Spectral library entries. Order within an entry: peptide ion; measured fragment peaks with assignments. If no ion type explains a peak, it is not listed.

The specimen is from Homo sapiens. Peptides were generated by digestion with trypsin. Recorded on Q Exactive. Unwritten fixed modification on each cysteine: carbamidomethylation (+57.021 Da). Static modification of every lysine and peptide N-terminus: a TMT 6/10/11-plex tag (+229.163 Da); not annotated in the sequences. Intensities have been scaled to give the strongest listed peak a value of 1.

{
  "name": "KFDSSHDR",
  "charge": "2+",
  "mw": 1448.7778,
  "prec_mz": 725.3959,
  "mz": [110.071, 158.092, 175.119, 230.170, 253.093, 290.146, 410.177, 427.157, 427.205, 514.236, 559.432, 583.260, 584.241, 587.427, 601.269, 638.340, 734.491, 849.521, 936.554, 995.594, 1023.583],
  "intensity": [0.36, 0.10, 1.00, 0.83, 0.18, 0.11, 0.12, 0.12, 0.13, 0.10, 0.12, 0.13, 0.09, 0.25, 0.96, 0.12, 0.10, 0.36, 0.13, 0.16, 0.12],
  "assignment": ["immonium H", "y1-NH3", "y1", "tag ion", "internal HD", "y2", "y3-NH3", "internal DSSH", "y3", "y4", "a1", "y5-H2O", "y5-NH3", "b1", "y5", "b7++", "b2", "b3", "b4", "a5", "b5"]
}
ID confidence: confident, 99%

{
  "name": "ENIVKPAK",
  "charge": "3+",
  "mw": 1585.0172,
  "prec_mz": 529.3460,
  "mz": [230.170, 331.218, 359.213, 376.276, 430.287, 447.313, 473.256, 544.366, 558.345, 586.340, 614.413, 685.409, 901.624, 1000.691, 1014.671, 1042.667, 1113.775],
  "intensity": [1.00, 0.19, 0.11, 0.27, 0.31, 0.07, 0.17, 0.64, 0.14, 0.21, 0.10, 0.16, 0.11, 0.10, 0.08, 0.21, 0.06],
  "assignment": ["tag ion", "a1", "b1", "y1", "y2-NH3", "y2", "b2", "y3", "a3", "b3", "y7++", "b4", "y4", "y5", "a5", "b5", "y6"]
}
ID confidence: confident, 99%

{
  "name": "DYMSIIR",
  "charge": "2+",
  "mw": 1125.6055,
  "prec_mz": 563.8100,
  "mz": [104.053, 112.087, 136.076, 158.092, 175.119, 230.170, 271.176, 288.203, 345.197, 364.132, 382.143, 480.266, 488.318, 508.260, 611.306, 619.360, 639.301, 698.338, 708.322, 726.334, 782.423, 811.423, 821.406, 839.416, 952.497],
  "intensity": [0.04, 0.05, 0.08, 0.13, 0.63, 0.25, 0.17, 0.06, 0.27, 0.04, 0.06, 0.08, 0.05, 0.27, 0.08, 0.06, 0.35, 0.14, 0.32, 1.00, 0.59, 0.18, 0.13, 0.30, 0.06],
  "assignment": ["immonium M", "immonium R-NH3", "immonium Y", "y1-NH3", "y1", "tag ion", "y2-NH3", "y2", "b1", "internal YMS-H2O", "internal YMS", "a2", "y4", "b2", "a3", "y5", "b3", "a4", "b4-H2O", "b4", "y6", "a5", "b5-H2O", "b5", "b6"]
}
ID confidence: confident, 99%